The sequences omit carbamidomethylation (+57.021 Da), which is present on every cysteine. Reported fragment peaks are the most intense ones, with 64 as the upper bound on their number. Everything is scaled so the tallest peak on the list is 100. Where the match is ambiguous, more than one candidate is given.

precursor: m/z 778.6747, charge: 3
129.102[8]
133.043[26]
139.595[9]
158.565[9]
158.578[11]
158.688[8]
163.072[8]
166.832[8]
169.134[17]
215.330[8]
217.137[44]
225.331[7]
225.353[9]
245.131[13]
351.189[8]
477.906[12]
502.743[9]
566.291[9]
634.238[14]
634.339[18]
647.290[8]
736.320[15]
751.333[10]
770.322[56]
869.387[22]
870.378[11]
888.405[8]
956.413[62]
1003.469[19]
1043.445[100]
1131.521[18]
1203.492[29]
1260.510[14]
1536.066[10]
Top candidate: LMGIKSEDEAGCSSVDEESYK
Confidence in the match: 90%
Not ruled out: none
Mods: only the fixed ones
Share of listed intensity explained: 64%
Backbone bonds with an ion: 8 of 20
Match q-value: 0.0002
Protein's organism: Homo sapiens
Measured neutral mass: 2333.002 Da
Order not fixed by the main ion series: L1-M2, G3-E9, D16-K21
Annotated peaks: 129.102 is y1-18 | 133.043 is C(cam) immonium | 217.137 is a2 | 245.131 is b2 | 770.322 is y6 | 869.387 is y7 | 956.413 is y8 | 1003.469 is b9 | 1043.445 is y9 | 1131.521 is b11 | 1203.492 is y10 | 1260.510 is y11

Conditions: Species: Homo sapiens. Proteins were digested with trypsin. The mass spectrometer was Q Exactive Plus. Where isotope peaks gave a fragment's charge, it was converted to its singly charged m/z.